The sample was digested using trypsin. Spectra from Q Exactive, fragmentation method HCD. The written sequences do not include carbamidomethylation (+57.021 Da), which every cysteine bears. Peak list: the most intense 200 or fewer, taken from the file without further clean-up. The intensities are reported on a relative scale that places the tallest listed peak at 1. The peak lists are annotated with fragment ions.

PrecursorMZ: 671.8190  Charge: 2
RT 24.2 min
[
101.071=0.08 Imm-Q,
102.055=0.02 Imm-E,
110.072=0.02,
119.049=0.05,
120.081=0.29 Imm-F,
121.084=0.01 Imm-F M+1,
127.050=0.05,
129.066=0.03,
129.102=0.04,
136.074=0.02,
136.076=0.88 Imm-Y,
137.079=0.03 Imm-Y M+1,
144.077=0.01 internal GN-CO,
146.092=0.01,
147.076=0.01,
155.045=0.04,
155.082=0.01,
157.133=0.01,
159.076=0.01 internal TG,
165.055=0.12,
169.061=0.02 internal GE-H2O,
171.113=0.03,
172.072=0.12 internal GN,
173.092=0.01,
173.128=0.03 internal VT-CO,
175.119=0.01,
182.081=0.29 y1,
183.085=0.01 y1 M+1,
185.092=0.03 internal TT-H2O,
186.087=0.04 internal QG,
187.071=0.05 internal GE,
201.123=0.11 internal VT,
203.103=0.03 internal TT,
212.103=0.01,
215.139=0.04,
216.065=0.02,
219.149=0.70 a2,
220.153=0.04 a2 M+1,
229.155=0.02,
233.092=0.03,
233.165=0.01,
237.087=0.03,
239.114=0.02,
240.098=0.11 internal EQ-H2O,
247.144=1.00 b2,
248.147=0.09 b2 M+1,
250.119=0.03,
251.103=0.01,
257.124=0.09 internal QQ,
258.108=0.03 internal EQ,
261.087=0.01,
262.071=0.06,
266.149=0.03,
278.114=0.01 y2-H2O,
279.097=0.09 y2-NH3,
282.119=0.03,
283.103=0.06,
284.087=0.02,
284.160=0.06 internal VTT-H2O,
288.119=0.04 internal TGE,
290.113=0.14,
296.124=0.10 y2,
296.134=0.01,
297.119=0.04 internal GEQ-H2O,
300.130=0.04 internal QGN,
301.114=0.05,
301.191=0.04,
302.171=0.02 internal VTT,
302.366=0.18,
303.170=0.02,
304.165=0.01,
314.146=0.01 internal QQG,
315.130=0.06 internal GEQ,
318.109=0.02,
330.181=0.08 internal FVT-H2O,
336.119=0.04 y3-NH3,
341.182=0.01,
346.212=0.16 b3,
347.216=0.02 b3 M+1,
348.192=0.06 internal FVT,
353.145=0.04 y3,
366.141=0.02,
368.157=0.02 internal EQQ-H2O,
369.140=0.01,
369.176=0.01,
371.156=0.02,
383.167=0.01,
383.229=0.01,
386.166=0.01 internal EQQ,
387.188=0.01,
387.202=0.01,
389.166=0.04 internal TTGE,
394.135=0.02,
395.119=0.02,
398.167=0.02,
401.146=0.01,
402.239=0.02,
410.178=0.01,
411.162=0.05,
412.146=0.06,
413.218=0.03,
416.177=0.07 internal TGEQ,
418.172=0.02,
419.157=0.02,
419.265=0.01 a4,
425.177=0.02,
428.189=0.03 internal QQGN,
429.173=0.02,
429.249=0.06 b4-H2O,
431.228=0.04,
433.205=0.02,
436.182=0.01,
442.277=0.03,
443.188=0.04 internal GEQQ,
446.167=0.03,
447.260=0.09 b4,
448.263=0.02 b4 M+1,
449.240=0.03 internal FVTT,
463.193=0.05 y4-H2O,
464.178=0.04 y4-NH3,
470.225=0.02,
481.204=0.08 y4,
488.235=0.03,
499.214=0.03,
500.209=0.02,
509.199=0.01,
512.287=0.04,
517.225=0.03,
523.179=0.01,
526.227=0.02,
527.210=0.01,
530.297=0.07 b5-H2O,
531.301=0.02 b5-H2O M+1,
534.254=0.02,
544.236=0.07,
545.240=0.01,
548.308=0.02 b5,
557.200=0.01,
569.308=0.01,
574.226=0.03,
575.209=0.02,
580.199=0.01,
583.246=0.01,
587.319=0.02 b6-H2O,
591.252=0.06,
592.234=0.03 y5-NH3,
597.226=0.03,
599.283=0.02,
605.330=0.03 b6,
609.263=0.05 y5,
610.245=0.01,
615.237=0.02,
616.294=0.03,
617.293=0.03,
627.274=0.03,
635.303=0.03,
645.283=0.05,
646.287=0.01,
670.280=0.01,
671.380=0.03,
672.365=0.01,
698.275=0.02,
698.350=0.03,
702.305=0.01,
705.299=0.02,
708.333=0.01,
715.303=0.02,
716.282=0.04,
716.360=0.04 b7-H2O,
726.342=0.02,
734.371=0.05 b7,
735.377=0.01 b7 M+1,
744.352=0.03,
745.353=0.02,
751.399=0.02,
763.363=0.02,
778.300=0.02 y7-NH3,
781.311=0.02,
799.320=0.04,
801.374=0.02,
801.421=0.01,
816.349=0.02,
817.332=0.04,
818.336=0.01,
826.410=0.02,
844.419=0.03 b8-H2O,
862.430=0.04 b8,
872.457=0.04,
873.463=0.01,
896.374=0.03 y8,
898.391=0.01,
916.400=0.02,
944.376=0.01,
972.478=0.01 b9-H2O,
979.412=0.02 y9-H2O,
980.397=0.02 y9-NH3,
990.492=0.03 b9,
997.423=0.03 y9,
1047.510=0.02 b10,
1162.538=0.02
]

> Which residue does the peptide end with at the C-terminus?
The residue is tyrosine (Y).

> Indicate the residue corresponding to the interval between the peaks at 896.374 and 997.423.
A difference of 101.049 is observed; it matches threonine (T), residue mass 101.048.

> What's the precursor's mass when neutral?
Neutral mass = 2 × (m/z − 1.00728) = 1341.623 Da.

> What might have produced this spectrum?
VFVTTGEQQGNY
Confidence: almost certain, 99%
Alternative assignments: nothing close